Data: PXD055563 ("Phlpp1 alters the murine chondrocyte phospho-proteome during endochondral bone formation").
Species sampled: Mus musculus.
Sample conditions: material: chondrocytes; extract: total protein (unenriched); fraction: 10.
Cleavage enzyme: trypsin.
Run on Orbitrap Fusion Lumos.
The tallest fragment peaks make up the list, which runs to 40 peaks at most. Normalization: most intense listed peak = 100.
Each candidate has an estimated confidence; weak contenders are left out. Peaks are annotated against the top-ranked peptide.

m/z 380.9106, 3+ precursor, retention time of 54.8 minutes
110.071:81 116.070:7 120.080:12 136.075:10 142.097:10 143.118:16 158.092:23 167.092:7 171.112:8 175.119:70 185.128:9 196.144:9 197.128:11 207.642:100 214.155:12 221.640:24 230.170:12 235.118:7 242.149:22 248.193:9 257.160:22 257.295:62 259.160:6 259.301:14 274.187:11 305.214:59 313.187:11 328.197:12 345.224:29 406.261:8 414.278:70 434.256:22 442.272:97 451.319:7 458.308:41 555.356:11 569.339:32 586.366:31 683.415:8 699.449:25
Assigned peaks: 110.071 [H immonium], 143.118 [internal AV-CO], 158.092 [y1-NH3], 171.112 [internal AV], 175.119 [y1], 185.128 [internal LA], 214.155 [internal LQ-CO], 221.640 [b1 2+], 242.149 [internal LQ], 257.160 [y2-NH3], 274.187 [y2], 305.214 [intact tag], 313.187 [internal QLA], 328.197 [y3-NH3], 345.224 [y3], 414.278 [a1], 442.272 [b1], 458.308 [y4], 555.356 [b2], 569.339 [y5-NH3], 586.366 [y5], 683.415 [b3], 699.449 [y6]
Candidate peptides:
1) (+304.21)-HLQLAVR 0.99
PTMs: a TMTpro tag on the N-terminus
Elemental formula: C45[13C]7H90N14[15N]2O12
Intensity explained: 70%
Bond coverage: 6 of 6
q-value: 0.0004
Stretches of unproven order: none